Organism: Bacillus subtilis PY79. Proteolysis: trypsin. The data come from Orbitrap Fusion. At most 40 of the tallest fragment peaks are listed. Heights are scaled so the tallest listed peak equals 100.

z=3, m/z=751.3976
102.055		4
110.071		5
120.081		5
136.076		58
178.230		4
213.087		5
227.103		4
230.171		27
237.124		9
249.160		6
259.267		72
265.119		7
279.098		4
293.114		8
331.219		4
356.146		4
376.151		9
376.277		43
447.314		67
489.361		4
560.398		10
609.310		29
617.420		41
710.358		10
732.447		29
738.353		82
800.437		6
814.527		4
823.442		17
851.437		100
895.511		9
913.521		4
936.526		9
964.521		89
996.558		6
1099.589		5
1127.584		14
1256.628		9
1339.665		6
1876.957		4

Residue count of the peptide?
Peptide length = 15 residues.

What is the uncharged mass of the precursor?
M = (m/z − 1.00728) × 3 = 2251.171 Da.

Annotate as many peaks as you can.
376.277 y1 +K(+229.16) | 447.314 y2 +A | 560.398 y3 +I | 617.420 y4 +G | 732.447 y5 +N(+0.98) | 895.511 y6 +Y | 996.558 y7 +T | 331.219 b1 +(+229.16)-T | 609.310 b3 +YD | 738.353 b4 +E | 851.437 b5 +I | 964.521 b6 +L | 1127.584 b7 +Y | 1256.628 b8 +E | 1339.665 b9-H2O | 710.358 a4 | 823.442 a5 | 936.526 a6 | 1099.589 a7 | 237.124 internal TY-CO | 265.119 internal TY | 279.098 internal YD | 293.114 internal YE | 102.055 imm E | 136.076 imm Y | 230.171 whole tag

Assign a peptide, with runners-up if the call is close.
(+229.16)-TYDEILYETYN(+0.98)GIAK(+229.16)
Confidence: confident